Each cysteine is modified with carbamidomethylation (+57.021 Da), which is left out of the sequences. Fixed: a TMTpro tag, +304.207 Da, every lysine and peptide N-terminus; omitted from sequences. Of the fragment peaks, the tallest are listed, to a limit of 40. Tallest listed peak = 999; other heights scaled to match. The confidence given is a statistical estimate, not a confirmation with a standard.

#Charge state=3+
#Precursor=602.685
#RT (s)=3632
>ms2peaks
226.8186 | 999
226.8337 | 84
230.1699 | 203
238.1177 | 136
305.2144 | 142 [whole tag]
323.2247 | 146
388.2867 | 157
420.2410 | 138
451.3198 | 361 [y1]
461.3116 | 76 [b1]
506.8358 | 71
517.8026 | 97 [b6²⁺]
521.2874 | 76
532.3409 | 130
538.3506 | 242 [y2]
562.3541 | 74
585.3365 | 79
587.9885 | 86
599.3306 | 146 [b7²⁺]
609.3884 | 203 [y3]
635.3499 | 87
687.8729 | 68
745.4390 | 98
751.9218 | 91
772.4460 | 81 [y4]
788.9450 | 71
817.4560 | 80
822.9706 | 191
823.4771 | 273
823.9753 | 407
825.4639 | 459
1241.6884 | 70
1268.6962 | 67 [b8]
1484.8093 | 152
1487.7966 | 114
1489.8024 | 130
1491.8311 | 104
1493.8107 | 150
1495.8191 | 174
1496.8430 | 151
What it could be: {"RPLSEFYASK": 0.99}
Modified residues: only the fixed ones
Monoisotopic mass: 1805.0333 Da
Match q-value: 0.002
Taxon: Bdellovibrio bacteriovorus
Observed mass: 1805.033 Da

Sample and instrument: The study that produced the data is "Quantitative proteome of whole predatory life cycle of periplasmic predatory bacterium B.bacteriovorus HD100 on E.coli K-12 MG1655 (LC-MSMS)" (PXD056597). Species sampled: Bdellovibrio bacteriovorus HD100. Experimental condition: strain: HD100 and K-12 MG1655; material: cell pellet; genotype: wild type; medium: Ca/HEPES buffer. Digest: trypsin. Analysis was carried out on Orbitrap Fusion Lumos.